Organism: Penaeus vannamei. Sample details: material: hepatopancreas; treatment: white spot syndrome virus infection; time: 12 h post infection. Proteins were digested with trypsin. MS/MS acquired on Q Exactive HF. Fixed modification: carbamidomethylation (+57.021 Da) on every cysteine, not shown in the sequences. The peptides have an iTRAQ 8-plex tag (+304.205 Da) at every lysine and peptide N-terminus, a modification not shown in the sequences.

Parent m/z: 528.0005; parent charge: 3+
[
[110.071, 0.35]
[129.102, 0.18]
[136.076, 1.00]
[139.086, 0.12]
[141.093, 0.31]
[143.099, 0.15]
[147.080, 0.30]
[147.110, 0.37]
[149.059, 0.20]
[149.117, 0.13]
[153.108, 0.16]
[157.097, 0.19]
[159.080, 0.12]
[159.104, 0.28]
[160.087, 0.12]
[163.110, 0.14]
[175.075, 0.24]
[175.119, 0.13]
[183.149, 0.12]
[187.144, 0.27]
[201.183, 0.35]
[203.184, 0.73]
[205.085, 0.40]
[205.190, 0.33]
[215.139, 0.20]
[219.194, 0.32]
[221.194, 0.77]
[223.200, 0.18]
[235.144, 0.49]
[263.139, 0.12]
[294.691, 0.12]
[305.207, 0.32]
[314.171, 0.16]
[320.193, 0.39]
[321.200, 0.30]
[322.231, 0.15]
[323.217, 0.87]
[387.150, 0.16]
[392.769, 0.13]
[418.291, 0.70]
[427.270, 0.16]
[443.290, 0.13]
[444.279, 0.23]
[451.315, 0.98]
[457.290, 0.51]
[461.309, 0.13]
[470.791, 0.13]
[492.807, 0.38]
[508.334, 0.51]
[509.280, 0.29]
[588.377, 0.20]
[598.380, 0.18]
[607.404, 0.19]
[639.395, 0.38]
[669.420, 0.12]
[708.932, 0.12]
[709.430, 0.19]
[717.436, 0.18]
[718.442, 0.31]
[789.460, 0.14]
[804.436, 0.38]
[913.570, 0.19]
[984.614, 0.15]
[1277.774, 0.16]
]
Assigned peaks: {"b4++": 392.769, "y1": 451.315, "b5++": 457.290, "b1": 461.309, "b6++": 492.807, "y2": 598.380, "y3": 669.420, "b5": 913.570, "b6": 984.614}
Plausible peptides:
* RPILEAFK [likely]
Observed mass: 1580.980 Da